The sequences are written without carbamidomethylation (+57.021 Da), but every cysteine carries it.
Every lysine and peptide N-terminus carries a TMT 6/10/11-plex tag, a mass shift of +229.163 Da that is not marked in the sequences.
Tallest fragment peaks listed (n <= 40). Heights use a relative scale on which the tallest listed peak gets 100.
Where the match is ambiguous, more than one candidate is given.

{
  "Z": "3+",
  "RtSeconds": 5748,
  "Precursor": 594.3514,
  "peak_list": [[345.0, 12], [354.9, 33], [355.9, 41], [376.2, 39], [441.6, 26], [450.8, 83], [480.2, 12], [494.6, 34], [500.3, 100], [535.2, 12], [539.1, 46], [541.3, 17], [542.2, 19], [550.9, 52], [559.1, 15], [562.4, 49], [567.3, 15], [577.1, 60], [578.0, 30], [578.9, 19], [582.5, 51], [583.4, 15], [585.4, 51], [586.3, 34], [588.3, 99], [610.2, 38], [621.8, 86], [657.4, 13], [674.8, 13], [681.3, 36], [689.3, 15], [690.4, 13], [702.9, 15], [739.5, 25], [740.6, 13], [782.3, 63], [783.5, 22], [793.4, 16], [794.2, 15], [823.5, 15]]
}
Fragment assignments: 376.2: y1 | 539.1: y2 | 610.2: y3 | 681.3: y4 | 782.3: y5 | 450.8: b6 2+ | 500.3: b7 2+ | 550.9: b8 2+ | 621.8: b10 2+ | 441.6: y6 2+ or b6-H2O 2+ | 588.3: parent-H2O 3+ | 783.5: y5 iso1
Sequence: GLIYSHVTAAYK (prob. 98%)
PTMs: only the fixed ones
Chemical formula: C78[13C]8H135N17[15N]2O21
Theoretical neutral mass: 1780.0289 Da
Matched intensity: 51%
Backbone bonds with an ion: 6 of 11
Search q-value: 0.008
Neutral mass: 1780.032 Da
Residues the ladder does not order: G1-H6

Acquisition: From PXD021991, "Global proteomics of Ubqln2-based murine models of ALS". The study covers Homo sapiens and Mus musculus. Sample details: material: hippocampus; tmt channels: Ubqln2 knockout and wild type littermates mixed; method: TMT10-plex SPS-MS3, Orbitrap Fusion; fraction: 11. The proteins were cleaved with trypsin. Fragmented by CID. The fragment scans are low resolution (about ±0.5 m/z).